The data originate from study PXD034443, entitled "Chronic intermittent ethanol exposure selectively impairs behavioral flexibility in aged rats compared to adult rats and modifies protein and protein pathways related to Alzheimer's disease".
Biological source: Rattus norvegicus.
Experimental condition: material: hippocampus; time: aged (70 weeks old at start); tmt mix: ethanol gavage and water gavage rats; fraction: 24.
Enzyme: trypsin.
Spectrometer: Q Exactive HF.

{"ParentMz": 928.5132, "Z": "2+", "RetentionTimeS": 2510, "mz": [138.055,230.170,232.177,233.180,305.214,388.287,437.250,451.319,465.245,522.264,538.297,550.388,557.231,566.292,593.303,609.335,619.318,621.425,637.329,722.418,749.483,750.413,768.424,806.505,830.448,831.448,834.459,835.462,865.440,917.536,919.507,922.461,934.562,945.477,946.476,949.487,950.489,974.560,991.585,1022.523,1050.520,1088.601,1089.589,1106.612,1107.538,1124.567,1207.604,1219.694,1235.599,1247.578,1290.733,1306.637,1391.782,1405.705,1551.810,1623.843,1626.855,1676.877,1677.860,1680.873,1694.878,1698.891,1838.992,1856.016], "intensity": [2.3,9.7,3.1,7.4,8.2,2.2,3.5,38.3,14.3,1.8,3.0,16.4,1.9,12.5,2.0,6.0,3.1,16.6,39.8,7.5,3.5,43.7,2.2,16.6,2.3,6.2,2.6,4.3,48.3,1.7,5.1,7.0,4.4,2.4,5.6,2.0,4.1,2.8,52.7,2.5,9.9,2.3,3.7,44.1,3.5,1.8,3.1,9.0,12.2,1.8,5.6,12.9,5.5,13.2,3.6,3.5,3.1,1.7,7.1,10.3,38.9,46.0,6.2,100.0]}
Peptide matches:
1. [TMTpro]-C[Carbamidomethyl]TAIN[Deamidated]GQGQAVK[TMTpro]	99%
Calculated mass: 1855.0119 Da
Precursor mass error: -0.0 ppm
Matched intensity: 76%
Bonds covered: 11 of 11
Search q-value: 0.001
Protein match: Intercellular adhesion molecule 5 (Icam5, D4A435)
Protein positions: 470-481
Organism: Rattus norvegicus
Neutral mass: 1855.012 Da
Order taken from the database: none
Peaks accounted for: 451.32: y_1; 550.39: y_2; 621.43: y_3; 749.48: y_4; 806.51: y_5; 934.56: y_6; 991.59: y_7; 1106.61: y_8; 1219.69: y_9; 1290.73: y_10; 1391.78: y_11; 465.25: b_1; 566.29: b_2; 637.33: b_3; 750.41: b_4; 865.44: b_5; 922.46: b_6; 1050.52: b_7; 1107.54: b_8; 1235.60: b_9; 1306.64: b_10; 1405.71: b_11; 917.54: y_6-NH3; 974.56: y_7-NH3; 1089.59: y_8-NH3; 619.32: b_3-H2O; 437.25: a_1; 538.30: a_2; 609.34: a_3; 722.42: a_4; 1022.52: a_7; 1207.60: a_9; 919.51: precursor-H2O(2+); 1856.02: precursor; 305.21: cleaved tag